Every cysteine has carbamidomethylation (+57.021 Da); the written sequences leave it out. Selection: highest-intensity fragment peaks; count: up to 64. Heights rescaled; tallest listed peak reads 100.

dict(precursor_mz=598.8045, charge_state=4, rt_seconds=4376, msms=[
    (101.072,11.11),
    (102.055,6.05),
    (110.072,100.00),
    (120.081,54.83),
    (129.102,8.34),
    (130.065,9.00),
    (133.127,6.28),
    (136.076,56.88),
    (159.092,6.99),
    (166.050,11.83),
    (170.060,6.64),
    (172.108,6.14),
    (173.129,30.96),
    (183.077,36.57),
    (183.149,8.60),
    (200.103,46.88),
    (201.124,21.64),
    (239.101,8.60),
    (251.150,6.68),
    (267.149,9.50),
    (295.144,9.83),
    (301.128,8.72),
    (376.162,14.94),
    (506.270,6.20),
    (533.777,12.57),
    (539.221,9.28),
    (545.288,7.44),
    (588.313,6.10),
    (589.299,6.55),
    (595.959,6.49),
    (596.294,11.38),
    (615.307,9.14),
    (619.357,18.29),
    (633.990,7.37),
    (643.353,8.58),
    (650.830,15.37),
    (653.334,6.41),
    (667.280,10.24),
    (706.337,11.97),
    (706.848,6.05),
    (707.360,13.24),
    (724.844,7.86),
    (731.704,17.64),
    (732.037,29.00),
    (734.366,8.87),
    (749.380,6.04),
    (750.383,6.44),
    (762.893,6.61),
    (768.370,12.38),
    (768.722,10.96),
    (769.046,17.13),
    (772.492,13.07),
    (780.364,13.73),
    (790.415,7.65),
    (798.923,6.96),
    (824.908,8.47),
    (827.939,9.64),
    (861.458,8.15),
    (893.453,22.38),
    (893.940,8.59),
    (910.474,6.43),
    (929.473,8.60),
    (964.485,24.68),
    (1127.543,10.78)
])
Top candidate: AQFFLHLSPSHYALLQYHYG
Estimated confidence: 0.99
Close rivals: none
Formula: C116H158N28O28
Calculated monoisotopic mass: 2391.1800 Da
Share of listed intensity explained: 68%
Backbone bonds with an ion: 13 of 19
Protein: ER membrane protein complex subunit 1 (EMC1, Q8N766)
Position in protein: 289-308
Measured neutral mass: 2391.189 Da
Residues the ladder does not order: A1-Q2, F3-L5, P9-H11, Y19-G20
Annotated peaks: 101.072 (imm. Q); 110.072 (imm. H); 120.081 (imm. F); 136.076 (imm. Y); 172.108 (a2); 173.129 (LS-CO internal); 183.077 (b2-NH3); 200.103 (b2); 201.124 (LS internal); 239.101 (y2); 251.150 (LH internal); 267.149 (FF-CO internal); 295.144 (FF internal); 301.128 (HY internal); 376.162 (y3); 539.221 (y4); 545.288 (FFLH internal); 595.959 (y15^3+); 596.294 (y15^3+ 13C); 667.280 (y5); 706.337 (b12-NH3^2+); 724.844 (y12^2+); 731.704 (y18^3+); 732.037 (y18^3+ 13C); 750.383 (b13^2+); 768.370 (y13^2+); 780.364 (y6); 824.908 (y14^2+); 893.453 (y7); 964.485 (y8); 1127.543 (y9)

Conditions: The specimen is from Homo sapiens. Conditions of this sample: strain: Jurkat; extract: K-GG peptide immunoprecipitation; method: SILAC triple labelling (light/medium/heavy), basic reversed-phase fractionation; fraction: basic reversed-phase fraction 3. The spectra were recorded with HCD fragmentation.